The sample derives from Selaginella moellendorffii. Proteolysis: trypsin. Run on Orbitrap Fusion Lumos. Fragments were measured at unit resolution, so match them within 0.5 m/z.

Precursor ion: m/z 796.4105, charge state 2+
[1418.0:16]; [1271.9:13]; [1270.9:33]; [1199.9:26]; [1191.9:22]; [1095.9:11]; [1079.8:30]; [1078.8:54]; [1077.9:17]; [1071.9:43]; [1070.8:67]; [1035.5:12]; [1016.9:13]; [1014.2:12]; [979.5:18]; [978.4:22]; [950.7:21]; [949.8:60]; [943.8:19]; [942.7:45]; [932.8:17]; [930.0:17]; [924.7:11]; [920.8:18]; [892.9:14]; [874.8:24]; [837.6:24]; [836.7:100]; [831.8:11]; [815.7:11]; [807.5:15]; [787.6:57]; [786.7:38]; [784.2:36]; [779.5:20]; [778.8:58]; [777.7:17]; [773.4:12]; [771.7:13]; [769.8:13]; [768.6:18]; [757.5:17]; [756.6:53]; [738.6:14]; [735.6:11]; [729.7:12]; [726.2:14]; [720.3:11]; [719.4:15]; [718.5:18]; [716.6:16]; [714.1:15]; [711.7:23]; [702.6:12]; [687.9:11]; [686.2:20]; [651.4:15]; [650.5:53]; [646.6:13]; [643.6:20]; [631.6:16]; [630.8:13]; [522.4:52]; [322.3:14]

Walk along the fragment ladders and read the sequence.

Precursor at m/z 796.4105 and 2+, hence neutral mass 1590.806 Da.

y ladder, read from the C-terminal end, beginning with water plus a proton (19.018):
y2 322.3: +303.3 = a mass that would fit F + R, or M(+15.99) + R
y4 522.4: +200.1 = a mass that would fit A + E, or C + P, or L/I + S, or T + V
y5 650.5: +128.1 = K/Q
y6 836.7: +186.2 = W
y7 949.8: +113.1 = L/I
y8 1078.8: +129.0 = E
y9 1191.9: +113.1 = L/I
Taking the last y ion from MH+ leaves 399.9 = a gap, left open

b ladder (N-terminus first), start = proton (1.007):
b(n) 643.6: +642.6 = a gap, left open
b(n) 756.6: +113.0 = L/I
b(n) 942.7: +186.1 = W
b(n) 1070.8: +128.1 = K/Q
b(n) 1199.9: +129.1 = E
b(n) 1270.9: +71.0 = A
b(n) 1418.0: +147.1 = F
Last b ion to whole peptide (MH+, less water): 155.8 = R

Reading, N- to C-terminus: [399.9]LELW(K/Q)EAFR (unresolved stretches are given as masses). L is written for L/I.

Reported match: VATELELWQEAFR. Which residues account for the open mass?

Gap 399.9 -> VATE (400.196)
Peptide mass: 1590.804 Da (calculated).

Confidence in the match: 99%
Annotated peaks: 322.3 y2 | 522.4 y4 | 643.6 b6 | 650.5 y5 | 651.4 y5+i | 711.7 y11²⁺ | 738.6 b7-H2O | 756.6 b7 | 757.5 b7+i | 787.6 p-H2O²⁺ | 836.7 y6 | 837.6 y6+i | 924.7 b8-H2O | 942.7 b8 | 943.8 b8+i | 949.8 y7 | 950.7 y7+i | 1070.8 b9 | 1071.9 b9+i | 1078.8 y8 | 1079.8 y8+i | 1191.9 y9 | 1199.9 b10 | 1270.9 b11 | 1271.9 b11+i | 1418.0 b12